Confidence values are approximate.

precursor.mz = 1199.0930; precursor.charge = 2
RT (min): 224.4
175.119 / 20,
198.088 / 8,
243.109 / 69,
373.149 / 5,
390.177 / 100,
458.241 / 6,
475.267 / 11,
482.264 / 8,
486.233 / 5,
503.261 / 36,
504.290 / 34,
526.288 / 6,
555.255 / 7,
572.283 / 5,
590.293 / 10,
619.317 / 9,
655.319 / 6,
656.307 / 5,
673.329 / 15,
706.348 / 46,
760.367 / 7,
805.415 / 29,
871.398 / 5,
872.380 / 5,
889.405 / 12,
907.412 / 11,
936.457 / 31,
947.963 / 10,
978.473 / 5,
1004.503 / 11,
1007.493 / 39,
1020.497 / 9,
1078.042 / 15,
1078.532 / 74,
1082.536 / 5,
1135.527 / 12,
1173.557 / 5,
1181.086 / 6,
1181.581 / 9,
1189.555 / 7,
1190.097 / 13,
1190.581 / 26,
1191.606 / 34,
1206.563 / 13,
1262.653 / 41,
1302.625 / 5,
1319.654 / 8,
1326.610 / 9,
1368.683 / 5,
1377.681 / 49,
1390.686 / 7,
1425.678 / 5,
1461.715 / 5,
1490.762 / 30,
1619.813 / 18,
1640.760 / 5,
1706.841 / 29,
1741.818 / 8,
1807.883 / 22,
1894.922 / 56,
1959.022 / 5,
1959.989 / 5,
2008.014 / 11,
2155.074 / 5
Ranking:
#1 [Carbamidomethyl]-GQFISTSEIDALAAMVSDSNKR (prob. 70%)
Annotated peaks:
y1	175.12
y4	504.29
y5	619.32
y6	706.35
y7	805.42
y8	936.46
y9	1007.49
y10	1078.53
y11	1191.61
y12	1262.65
y13	1377.68
y14	1490.76
y15	1619.81
y16	1706.84
y17	1807.88
y18	1894.92
y18++	947.96
y19	2008.01
y19++	1004.50
y20	2155.07
y20++	1078.04
b2	243.11
b3	390.18
b4	503.26
b5	590.29
b8	907.41
b9	1020.50
b10	1135.53
b11	1206.56
b12	1319.65
b13	1390.69
b14	1461.72
b3-NH3	373.15
b4-NH3	486.23
b5-H2O	572.28
b6-H2O	673.33
b7-H2O	760.37
b8-H2O	889.41
b12-NH3	1302.63
a4	475.27
prec-NH3++	1190.58

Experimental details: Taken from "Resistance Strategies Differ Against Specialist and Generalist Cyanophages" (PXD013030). The sample: organism: Synechococcus; treatment: cyanophage infection. Digestion: trypsin. The instrument was Q Exactive, and the fragmentation method was HCD.